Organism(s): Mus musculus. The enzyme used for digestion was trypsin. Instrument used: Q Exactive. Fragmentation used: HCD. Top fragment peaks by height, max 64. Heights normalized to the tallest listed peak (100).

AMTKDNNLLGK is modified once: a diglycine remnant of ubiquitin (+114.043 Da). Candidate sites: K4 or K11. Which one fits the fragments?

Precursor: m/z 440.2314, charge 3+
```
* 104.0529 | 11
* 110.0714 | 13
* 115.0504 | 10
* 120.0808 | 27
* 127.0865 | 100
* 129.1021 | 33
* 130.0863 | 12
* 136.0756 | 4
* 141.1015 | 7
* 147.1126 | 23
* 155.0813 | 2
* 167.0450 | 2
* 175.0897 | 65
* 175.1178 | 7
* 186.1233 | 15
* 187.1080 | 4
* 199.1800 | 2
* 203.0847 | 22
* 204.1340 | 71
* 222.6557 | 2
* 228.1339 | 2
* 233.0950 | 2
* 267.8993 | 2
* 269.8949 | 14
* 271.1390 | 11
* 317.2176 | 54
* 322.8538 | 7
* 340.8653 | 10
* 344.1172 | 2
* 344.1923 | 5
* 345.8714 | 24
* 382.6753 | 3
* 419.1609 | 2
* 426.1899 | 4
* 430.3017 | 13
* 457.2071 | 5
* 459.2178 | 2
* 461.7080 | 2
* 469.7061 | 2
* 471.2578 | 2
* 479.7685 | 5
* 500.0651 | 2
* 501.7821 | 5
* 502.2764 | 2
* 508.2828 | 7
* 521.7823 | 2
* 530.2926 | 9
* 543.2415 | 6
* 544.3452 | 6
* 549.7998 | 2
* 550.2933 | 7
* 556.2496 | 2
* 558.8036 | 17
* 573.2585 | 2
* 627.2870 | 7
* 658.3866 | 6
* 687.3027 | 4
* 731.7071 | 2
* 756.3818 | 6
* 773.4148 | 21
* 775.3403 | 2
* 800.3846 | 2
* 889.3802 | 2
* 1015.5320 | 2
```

The modification lies on K4, hence AMTK[+114.0429]DNNLLGK. y1 at 147.1126, y2 at 204.1340 and y3 at 317.2176: consistent with K4, not with K11.

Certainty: 0.99
Fragment matches: Imm-M 104.0529, y1-H2O 129.1021, y1-NH3 130.0863, y1 147.1126, a2 175.0897, y2-H2O 186.1233, y2-NH3 187.1080, b2 203.0847, y2 204.1340, NL internal 228.1339, MT internal 233.0950, y3 317.2176, DNN internal 344.1172, TK[+114.0429] internal 344.1923, y4 430.3017, DNNL internal 457.2071, TK[+114.0429]D internal 459.2178, y8++ 508.2828, y5 544.3452, y9-H2O++ 549.7998, y9-NH3++ 550.2933, y9++ 558.8036, TK[+114.0429]DN internal 573.2585, y6 658.3866, y7-NH3 756.3818, y7 773.4148, b6 775.3403, b7 889.3802